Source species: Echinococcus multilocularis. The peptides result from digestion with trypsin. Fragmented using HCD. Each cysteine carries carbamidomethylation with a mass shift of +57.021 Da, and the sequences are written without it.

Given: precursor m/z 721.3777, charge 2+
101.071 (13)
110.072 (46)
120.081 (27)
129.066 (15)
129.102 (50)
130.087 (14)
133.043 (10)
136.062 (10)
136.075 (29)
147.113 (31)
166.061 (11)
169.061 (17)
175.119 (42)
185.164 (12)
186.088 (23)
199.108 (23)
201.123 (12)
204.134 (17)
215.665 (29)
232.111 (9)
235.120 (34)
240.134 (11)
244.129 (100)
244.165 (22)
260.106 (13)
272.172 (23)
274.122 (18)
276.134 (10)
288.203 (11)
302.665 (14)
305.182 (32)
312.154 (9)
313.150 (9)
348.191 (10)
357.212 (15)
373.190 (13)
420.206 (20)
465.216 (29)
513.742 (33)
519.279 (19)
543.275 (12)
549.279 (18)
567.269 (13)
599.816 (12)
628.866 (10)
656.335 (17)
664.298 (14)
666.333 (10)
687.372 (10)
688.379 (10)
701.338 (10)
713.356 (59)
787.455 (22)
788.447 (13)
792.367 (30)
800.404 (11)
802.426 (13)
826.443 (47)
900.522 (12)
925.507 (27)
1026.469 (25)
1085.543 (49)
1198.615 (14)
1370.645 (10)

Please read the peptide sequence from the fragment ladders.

The precursor m/z of 721.3777 at charge 2+ translates to a neutral mass of 1440.741 Da.

y series, reading in from the C-terminus, initial value water plus a proton (19.018):
y1 147.113: +128.095 = K
y2 204.134: +57.021 = G
y3 305.182: +101.048 = T
y4 420.206: +115.024 = D
y5 519.279: +99.073 = V
y6 656.335: +137.056 = H
y7 713.356: +57.021 = G
y8 826.443: +113.087 = L/I
y9 925.507: +99.064 = V
y10 1085.543: +160.036 = C(+57.02)
y11 1198.615: +113.072 = L/I
Gap between the last y ion and the whole peptide (MH+): 243.13 = a gap consistent with D + K, or R + S

b fragments, read from the N-terminus, starting with one proton (1.007):
b 244.129: +243.122 = a gap consistent with D + K, or R + S
b 357.212: +113.083 = L/I

Together the steps give {243.122}LCVLGHVDTGK, with each open stretch written as its mass. Any L could be I.

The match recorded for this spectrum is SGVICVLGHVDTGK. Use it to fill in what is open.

The gap of 243.122 is SGV, calculated 243.122.
Peptide mass: 1440.739 Da (calculated).

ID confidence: near certain
Fragment matches:
m/z 110.072: immonium H
m/z 129.102: y1-H2O
m/z 130.087: y1-NH3
m/z 133.043: immonium C(cam)
m/z 147.113: y1
m/z 204.134: y2
m/z 244.129: b3
m/z 305.182: y3
m/z 357.212: b4
m/z 373.190: internal VIC
m/z 420.206: y4
m/z 519.279: y5
m/z 543.275: y10 2+
m/z 599.816: y11 2+
m/z 656.335: y6
m/z 713.356: y7
m/z 826.443: y8
m/z 925.507: y9
m/z 1085.543: y10
m/z 1198.615: y11